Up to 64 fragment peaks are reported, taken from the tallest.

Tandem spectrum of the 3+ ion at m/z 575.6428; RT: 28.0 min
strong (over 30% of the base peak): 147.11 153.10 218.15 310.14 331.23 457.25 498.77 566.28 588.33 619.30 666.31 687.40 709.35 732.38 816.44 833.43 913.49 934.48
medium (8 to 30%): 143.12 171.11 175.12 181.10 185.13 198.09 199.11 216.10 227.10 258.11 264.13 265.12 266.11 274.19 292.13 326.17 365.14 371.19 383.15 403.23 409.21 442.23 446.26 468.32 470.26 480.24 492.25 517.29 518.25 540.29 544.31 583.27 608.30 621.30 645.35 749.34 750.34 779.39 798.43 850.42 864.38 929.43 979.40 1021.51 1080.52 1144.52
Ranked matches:
#1 (ac)-KIALIGGTGYTGEM(ox)KK - low, 40%
Measured neutral mass: 1723.907 Da
Peak identities: 143.12 -> a1, 147.11 -> y1, 171.11 -> b1, 468.32 -> b4, 544.31 -> y5-CH4SO, 608.30 -> y5, 645.35 -> y6-CH4SO, 709.35 -> y6, 929.43 -> y8, 1080.52 -> y11-CH4SO, 1144.52 -> y11

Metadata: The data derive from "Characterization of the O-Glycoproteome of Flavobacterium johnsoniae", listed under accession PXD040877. Material from Flavobacterium johnsoniae UW101 was analysed. Recorded for this sample: strain: UW101; material: soluble fraction; extract: SDS-PAGE gel bands, trypsin digest. Digestion enzyme: trypsin. The measurements were made on Orbitrap Fusion Lumos.